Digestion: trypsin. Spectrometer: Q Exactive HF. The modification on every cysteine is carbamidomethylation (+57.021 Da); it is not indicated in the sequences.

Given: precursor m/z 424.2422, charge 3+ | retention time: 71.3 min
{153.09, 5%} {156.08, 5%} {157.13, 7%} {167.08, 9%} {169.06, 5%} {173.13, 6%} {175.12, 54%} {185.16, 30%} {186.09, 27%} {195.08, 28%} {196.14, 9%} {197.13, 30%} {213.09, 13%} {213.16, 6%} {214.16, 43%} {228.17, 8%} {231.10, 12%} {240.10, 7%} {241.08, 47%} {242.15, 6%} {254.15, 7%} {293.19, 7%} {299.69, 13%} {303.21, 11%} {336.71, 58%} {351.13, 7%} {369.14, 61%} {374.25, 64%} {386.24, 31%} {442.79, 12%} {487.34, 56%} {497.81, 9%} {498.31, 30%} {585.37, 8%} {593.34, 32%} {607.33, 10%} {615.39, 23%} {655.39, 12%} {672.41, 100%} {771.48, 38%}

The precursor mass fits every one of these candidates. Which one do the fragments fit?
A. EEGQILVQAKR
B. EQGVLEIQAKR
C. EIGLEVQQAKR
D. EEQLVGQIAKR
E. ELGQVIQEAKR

The peptide is EEQLVGQIAKR (D). The number of matched b and y ions is 3 for A, 4 for B, 3 for C, 10 for D and 3 for E.

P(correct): 0.99
Assignments:
672.41  y(6)
374.25  y(3)
369.14  b(3)-H2O
336.71  y(6)²⁺
487.34  y(4)
175.12  y(1)
241.08  b(2)-H2O
214.16  int. QL-CO
771.48  y(7)
386.24  y(7)²⁺
498.31  y(9)-NH3²⁺
185.16  int. LV-CO
186.09  int. GQ
615.39  y(5)
299.69  y(5)-NH3²⁺
442.79  y(8)²⁺
231.10  a(2)
655.39  y(6)-NH3
303.21  y(2)
242.15  int. QL
213.16  int. LV